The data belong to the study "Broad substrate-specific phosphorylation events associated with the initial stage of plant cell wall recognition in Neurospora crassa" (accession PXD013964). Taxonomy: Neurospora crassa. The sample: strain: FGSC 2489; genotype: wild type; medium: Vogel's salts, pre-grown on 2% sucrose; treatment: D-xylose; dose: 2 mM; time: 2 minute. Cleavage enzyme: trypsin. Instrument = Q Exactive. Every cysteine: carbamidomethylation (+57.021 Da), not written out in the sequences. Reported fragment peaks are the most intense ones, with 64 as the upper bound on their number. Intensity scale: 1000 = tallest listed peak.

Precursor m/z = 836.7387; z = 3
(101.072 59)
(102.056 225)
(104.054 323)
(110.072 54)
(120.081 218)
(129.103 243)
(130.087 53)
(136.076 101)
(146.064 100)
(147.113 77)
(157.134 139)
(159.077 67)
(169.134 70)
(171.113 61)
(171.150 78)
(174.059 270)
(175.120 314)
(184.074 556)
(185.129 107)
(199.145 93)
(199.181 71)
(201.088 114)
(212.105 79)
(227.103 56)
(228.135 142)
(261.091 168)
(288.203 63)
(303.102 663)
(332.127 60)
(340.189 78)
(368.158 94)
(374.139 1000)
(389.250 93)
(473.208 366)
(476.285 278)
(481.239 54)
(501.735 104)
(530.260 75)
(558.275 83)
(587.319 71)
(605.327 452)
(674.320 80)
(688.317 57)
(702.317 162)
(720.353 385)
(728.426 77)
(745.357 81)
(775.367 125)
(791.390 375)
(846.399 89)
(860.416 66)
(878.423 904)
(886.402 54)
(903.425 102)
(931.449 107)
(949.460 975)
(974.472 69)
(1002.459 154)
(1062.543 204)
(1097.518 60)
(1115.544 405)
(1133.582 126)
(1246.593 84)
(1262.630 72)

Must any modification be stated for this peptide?
Modified: yes (acetylation on the N-terminus).

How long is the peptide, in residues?
Number of residues: 23.

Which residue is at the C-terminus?
Arginine, i.e. R.

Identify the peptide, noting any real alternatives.
[+42.0106]-MEAVQTGDKLMEAIASADESTLR [0.98]

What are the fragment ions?
101.072 is immonium Q; 102.056 is immonium E; 104.054 is immonium M; 146.064 is a1; 157.134 is int(AI-CO); 159.077 is int(TG); 171.113 is int(AV); 174.059 is b1; 175.120 is y1; 185.129 is int(AI); 201.088 is int(EA); 228.135 is int(VQ); 261.091 is int(ME); 288.203 is y2; 303.102 is b2; 332.127 is int(MEA); 374.139 is b3; 389.250 is y3; 473.208 is b4; 476.285 is y4; 501.735 is b9²⁺; 558.275 is b10²⁺; 587.319 is y5-H2O; 605.327 is y5; 674.320 is a6; 688.317 is b12²⁺; 702.317 is b6; 720.353 is y6; 791.390 is y7; 860.416 is y8-H2O; 878.423 is y8; 931.449 is y9-H2O; 949.460 is y9; 1002.459 is b9; 1062.543 is y10; 1115.544 is b10; 1133.582 is y11; 1246.593 is b11; 1262.630 is y12

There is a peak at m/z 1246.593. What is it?
Ion b11 is the peak at m/z 1246.593: the first 11 residues (MEAVQTGDKLM), charge 1+.